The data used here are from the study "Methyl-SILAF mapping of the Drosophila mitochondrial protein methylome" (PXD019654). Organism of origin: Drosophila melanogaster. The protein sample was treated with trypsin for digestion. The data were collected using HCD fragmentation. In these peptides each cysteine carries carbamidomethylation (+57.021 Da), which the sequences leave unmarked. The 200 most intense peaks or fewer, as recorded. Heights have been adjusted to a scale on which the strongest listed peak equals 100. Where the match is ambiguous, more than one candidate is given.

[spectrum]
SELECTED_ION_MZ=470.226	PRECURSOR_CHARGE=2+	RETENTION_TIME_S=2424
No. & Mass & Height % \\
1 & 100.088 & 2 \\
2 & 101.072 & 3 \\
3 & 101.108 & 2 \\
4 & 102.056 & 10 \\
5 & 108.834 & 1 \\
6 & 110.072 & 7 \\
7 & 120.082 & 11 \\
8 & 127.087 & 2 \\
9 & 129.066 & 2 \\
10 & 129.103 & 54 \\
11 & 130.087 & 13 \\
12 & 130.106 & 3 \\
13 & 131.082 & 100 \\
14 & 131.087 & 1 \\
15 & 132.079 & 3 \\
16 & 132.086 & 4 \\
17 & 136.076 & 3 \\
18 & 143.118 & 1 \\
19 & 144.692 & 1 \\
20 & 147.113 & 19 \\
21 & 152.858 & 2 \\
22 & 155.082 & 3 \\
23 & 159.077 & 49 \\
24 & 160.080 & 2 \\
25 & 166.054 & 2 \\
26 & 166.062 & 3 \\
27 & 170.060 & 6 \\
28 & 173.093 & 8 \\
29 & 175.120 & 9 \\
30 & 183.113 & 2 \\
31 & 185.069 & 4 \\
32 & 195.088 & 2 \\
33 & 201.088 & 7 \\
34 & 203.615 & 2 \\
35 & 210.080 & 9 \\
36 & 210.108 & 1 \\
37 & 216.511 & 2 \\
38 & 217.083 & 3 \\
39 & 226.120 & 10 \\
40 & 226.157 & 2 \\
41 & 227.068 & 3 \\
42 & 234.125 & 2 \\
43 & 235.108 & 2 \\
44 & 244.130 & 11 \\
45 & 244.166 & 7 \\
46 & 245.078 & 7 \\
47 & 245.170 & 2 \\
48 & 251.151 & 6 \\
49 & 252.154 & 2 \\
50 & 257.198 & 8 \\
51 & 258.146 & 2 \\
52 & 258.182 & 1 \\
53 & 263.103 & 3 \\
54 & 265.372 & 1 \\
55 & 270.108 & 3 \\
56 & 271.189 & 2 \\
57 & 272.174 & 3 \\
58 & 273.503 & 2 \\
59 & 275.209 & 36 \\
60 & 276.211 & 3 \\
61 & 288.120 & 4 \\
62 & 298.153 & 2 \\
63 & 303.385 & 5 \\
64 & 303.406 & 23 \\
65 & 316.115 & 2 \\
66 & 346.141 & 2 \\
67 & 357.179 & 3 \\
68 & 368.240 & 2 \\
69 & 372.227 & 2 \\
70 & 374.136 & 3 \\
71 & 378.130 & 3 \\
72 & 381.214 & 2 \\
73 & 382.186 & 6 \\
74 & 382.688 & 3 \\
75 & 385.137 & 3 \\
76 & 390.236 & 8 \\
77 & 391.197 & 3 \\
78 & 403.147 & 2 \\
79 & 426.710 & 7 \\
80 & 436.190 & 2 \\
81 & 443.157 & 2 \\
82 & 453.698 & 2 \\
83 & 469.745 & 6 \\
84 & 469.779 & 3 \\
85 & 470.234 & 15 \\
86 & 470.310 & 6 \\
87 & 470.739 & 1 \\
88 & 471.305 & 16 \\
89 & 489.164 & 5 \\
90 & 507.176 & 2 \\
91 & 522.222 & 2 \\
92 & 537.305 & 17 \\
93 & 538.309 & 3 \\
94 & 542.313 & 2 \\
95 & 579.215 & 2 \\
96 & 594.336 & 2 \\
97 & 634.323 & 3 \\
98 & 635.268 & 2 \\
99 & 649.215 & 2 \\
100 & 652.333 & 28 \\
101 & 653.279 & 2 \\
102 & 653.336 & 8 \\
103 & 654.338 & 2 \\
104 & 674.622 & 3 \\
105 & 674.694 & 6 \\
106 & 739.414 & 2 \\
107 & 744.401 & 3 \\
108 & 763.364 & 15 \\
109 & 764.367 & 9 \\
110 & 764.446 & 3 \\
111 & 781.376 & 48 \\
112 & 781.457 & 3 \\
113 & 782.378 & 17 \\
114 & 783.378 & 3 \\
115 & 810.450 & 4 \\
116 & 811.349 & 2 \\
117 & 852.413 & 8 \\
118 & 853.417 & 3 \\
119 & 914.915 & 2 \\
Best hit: SAEDFDKK
Assignment confidence: 0.99
Chemical formula: C40H62N10O16
Calculated monoisotopic mass: 938.4345 Da
Protein's organism: Drosophila melanogaster
Measured neutral mass: 938.437 Da
Peptide ends: one end was not made by the enzyme
Order not fixed by the main ion series: none
Explained peaks:
101.108,imm. K
102.056,imm. E
120.082,imm. F
129.103,y1-H2O
130.087,y1-NH3
130.106,y1-H2O isotope
131.082,a2
132.086,a2 isotope
147.113,y1
159.077,b2
160.080,b2 isotope
173.093,AE-CO internal
201.088,AE internal
217.083,ED-CO internal
227.068,ED-H2O internal
235.108,DF-CO internal
244.130,DK internal
245.078,ED internal
257.198,y2-H2O
258.182,y2-NH3
263.103,DF internal
270.108,b3-H2O
275.209,y2
276.211,y2 isotope
288.120,b3
316.115,AED internal
372.227,y3-H2O
378.130,DFD internal
382.186,y6-H2O++
382.688,y6-H2O++ isotope
385.137,b4-H2O
390.236,y3
391.197,FDK internal
403.147,b4
426.710,y7++
507.176,EDFD internal
537.305,y4
538.309,y4 isotope
634.323,y5-H2O
652.333,y5
653.336,y5 isotope
654.338,y5 2nd isotope
763.364,y6-H2O
764.367,y6-H2O isotope
781.376,y6
782.378,y6 isotope
783.378,y6 2nd isotope
852.413,y7
853.417,y7 isotope